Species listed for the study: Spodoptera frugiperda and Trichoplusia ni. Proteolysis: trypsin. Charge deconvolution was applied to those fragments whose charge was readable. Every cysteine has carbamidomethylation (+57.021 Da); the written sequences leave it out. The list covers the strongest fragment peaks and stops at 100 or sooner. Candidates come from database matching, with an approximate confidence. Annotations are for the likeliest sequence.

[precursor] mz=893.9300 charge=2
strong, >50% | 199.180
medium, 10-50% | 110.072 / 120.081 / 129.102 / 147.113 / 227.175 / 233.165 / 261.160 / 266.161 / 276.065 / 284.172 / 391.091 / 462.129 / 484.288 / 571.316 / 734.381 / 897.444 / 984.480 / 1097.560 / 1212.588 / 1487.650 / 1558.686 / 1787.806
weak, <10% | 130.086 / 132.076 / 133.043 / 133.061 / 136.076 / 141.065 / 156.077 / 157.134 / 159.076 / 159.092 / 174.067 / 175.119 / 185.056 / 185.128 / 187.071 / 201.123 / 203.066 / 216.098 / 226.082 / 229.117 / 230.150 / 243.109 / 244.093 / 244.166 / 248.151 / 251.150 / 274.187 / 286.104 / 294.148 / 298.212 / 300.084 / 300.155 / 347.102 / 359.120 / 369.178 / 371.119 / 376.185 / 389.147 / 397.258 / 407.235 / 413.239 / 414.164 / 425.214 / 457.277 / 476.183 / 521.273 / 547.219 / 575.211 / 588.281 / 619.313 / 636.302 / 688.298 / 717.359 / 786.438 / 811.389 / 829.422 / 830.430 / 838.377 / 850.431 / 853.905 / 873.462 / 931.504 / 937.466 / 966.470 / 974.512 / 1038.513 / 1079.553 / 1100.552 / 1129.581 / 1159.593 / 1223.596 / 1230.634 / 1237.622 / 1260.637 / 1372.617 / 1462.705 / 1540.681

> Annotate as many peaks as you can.
120.081 F immonium, 129.102 y1-H2O, 130.086 y1-NH3, 147.113 y1, 230.150 y2-CH4SO, 233.165 a2, 261.160 b2, 294.148 y2, 376.185 b3, 407.235 y3, 457.277 y4-CH4SO, 521.273 y4, 636.302 y5, 786.438 y7-CH4SO, 811.389 y16-H2O^2, 850.431 y7, 873.462 y8-CH4SO, 937.466 y8, 974.512 y9-CH4SO, 1038.513 y9, 1159.593 y12-CH4SO, 1223.596 y12, 1260.637 y13-CH4SO, 1462.705 y15-CH4SO

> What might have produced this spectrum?
1) FIDSTGGATSTIDNIM[+15.9949]K, probability 99%